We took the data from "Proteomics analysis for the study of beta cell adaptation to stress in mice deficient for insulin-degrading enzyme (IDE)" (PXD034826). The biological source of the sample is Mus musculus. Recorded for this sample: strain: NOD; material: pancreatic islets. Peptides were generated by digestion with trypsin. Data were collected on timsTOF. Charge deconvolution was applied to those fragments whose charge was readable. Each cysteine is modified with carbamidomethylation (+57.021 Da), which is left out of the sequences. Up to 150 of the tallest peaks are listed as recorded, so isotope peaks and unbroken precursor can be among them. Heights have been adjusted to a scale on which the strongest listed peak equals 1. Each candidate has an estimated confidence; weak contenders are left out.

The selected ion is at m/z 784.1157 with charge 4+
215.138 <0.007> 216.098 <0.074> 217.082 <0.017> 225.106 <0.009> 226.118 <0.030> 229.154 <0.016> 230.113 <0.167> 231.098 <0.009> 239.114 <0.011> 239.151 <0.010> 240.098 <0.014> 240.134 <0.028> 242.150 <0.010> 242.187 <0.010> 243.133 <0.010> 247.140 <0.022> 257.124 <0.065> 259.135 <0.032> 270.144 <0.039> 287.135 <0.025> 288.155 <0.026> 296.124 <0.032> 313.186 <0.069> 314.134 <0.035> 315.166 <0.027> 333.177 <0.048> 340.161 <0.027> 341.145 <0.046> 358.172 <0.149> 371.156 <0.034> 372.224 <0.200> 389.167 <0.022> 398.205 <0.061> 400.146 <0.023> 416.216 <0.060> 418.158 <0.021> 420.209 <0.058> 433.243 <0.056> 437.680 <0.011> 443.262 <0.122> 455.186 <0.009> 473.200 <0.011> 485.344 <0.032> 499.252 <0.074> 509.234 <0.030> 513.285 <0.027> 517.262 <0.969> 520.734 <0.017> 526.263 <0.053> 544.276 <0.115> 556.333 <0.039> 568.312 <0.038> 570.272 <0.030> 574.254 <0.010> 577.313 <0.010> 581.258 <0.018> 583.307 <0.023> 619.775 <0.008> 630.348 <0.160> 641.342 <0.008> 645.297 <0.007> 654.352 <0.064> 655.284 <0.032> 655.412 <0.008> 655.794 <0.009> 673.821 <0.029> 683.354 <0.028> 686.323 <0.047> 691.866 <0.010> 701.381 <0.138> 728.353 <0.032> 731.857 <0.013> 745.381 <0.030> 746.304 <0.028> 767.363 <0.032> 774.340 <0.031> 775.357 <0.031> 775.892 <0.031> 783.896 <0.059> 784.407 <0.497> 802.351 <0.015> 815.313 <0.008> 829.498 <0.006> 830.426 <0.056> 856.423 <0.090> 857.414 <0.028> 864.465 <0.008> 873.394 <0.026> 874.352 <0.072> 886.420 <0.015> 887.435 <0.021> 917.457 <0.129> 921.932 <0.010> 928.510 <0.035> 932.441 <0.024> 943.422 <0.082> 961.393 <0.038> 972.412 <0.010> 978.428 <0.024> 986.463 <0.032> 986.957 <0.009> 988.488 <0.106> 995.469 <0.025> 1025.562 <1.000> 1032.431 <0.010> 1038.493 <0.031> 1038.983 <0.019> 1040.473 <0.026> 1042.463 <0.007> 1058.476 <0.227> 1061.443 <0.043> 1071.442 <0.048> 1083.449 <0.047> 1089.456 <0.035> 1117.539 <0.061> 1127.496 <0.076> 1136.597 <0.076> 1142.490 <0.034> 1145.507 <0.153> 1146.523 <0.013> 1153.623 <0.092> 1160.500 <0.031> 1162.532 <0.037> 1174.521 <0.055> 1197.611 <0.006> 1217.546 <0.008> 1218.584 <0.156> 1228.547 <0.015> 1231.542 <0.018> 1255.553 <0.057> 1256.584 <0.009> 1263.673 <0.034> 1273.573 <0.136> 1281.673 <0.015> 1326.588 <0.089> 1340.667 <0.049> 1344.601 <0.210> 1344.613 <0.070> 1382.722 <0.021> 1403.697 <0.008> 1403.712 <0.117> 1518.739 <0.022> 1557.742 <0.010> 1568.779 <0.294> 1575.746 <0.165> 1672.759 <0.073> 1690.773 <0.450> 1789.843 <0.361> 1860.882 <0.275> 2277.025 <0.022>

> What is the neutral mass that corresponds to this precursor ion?
3132.434 Da. Working: subtract the proton mass 1.00728 from the m/z, then multiply by 4.

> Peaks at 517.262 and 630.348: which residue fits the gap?
The separation is 113.086, consistent with leucine or isoleucine (L/I) at residue mass 113.084.

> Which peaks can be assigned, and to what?
333.177 = y3 +EGK; 420.209 = y4 +S; 517.262 = y5 +P; 259.135 = y5++; 630.348 = y6 +L; 701.381 = y7 +A; 830.426 = y8 +E; 917.457 = y9 +S; 988.488 = y10 +A; 1117.539 = y11 +E; 1218.584 = y12 +T; 1403.712 = y14 +GK; 1518.739 = y15 +D; 1575.746 = y16 +G; 1690.773 = y17 +D; 1789.843 = y18 +V; 1860.882 = y19 +A; 1038.493 = y21++ +SQ; 313.186 = b3 +AIQ; 728.353 = b7; 856.423 = b8 +Q; 1058.476 = b10 +SD; 1145.507 = b11 +S; 1273.573 = b12 +Q; 1344.601 = b13 +A; 315.166 = y3-H2O; 499.252 = y5-H2O; 1557.742 = y16-H2O; 1672.759 = y17-H2O; 886.420 = y18-H2O++; 921.932 = y19-H2O++; 986.463 = y20-NH3++; 270.144 = b5-NH3++; 1040.473 = b10-H2O; 520.734 = b10-H2O++; 1127.496 = b11-H2O; 1255.553 = b12-H2O; 1326.588 = b13-H2O; 216.098 = internal QS; 217.082 = internal SE; 231.098 = internal TE; 242.150 = internal IQ; 287.135 = internal SQA; 296.124 = internal PSE-H2O; 314.134 = internal PSE; 358.172 = internal GDGK; 371.156 = internal PSEG; 389.167 = internal TEAS; 416.216 = internal GKTE; 418.158 = internal QSDS; 986.957 = y20-NH3++ M+1

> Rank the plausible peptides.
AIQKDDGQSDSQAVDGDGKTEASEALPSEGK
Estimated confidence: confident, 99%

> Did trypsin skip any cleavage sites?
Cleavage was missed after K4 and K19, for a total of 2.

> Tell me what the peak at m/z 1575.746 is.
mz=1575.746; ion=y16; description=the last 16 residues (GDGKTEASEALPSEGK), charge 1+